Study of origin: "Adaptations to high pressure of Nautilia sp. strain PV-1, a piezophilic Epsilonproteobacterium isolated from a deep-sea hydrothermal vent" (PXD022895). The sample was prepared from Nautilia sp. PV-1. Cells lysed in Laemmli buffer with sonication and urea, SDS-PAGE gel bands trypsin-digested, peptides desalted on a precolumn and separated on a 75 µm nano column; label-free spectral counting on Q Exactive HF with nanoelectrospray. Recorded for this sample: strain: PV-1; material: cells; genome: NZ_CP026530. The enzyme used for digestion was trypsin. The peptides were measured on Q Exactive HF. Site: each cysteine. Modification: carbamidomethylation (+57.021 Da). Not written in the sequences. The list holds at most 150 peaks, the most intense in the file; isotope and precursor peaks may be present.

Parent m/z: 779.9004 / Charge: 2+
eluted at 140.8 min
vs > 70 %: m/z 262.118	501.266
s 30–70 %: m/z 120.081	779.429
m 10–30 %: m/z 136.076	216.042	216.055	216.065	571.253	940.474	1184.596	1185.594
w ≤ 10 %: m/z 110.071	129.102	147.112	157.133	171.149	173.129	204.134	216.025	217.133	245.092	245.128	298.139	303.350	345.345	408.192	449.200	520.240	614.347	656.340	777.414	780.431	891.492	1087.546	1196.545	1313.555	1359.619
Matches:
1. FNIPFYYIPAEGK (prob. 0.99)
Modifications: none
Molecular formula: C78H107N15O19
Monoisotopic mass: 1557.7868 Da
Precursor mass error: -0.3 ppm
Intensity explained: 67%
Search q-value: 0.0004
Observed mass: 1557.786 Da
Peak labels: 120.081: immonium F, 129.102: y1-H2O, 136.076: immonium Y, 147.112: y1, 204.134: y2, 217.133: internal PF-CO, 245.092: b2-NH3, 245.128: internal PF, 262.118: b2, 298.139: internal PAE, 408.192: internal PFY, 501.266: y5, 571.253: internal PFYY, 614.347: y6, 777.414: y7, 940.474: y8, 1087.546: y9, 1184.596: y10, 1185.594: y10 isotope